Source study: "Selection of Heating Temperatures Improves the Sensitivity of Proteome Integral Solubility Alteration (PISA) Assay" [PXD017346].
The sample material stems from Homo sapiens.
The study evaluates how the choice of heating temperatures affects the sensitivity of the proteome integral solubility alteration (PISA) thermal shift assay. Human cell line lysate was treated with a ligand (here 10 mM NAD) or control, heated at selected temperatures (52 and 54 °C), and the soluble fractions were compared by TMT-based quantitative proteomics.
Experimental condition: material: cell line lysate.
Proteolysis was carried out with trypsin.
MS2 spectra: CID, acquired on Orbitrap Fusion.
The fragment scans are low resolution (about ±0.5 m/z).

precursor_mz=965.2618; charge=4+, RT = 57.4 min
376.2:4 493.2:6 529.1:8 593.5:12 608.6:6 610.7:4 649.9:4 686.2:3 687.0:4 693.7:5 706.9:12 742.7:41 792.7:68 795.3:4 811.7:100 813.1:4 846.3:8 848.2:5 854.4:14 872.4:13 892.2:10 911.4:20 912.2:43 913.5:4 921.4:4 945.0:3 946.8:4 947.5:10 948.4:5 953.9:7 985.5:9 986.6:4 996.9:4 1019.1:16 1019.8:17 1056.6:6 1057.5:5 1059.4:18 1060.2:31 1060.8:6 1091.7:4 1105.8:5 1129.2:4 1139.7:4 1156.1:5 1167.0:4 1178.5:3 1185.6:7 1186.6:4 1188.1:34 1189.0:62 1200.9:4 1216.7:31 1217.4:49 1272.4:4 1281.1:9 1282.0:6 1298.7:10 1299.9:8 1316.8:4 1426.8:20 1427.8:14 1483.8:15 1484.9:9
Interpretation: (tmt)-VEEVWLAELQGPC(cam)PQAPPLEPGAQALAYRPVSR
Estimated confidence: 90%
Not ruled out: none
Modified residues: a TMT 6/10/11-plex tag on the N-terminus and carbamidomethylation on C13 | Molecular formula: C171[13C]4H274N45[15N]O50S | Monoisotopic mass: 3857.0137 Da | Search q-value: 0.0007 | Organism: Homo sapiens
Peak assignments: 593.5 [b8^2], 706.9 [y20^3], 742.7 [b11^2], 792.7 [y22^3], 811.7 [y23^3], 872.4 [b5], 892.2 [y25^3], 911.4 [y17^2], 985.5 [b6], 986.6 [b6 13C], 1019.1 [b16^2], 1056.6 [b7], 1057.5 [b7 13C], 1139.7 [y21^2], 1185.6 [b8], 1186.6 [b8 13C], 1188.1 [y22^2], 1216.7 [y23^2], 1281.1 [y24^2], 1298.7 [b9], 1299.9 [b9 13C], 1426.8 [b10], 1427.8 [b10 13C], 1483.8 [b11], 1484.9 [b11 13C]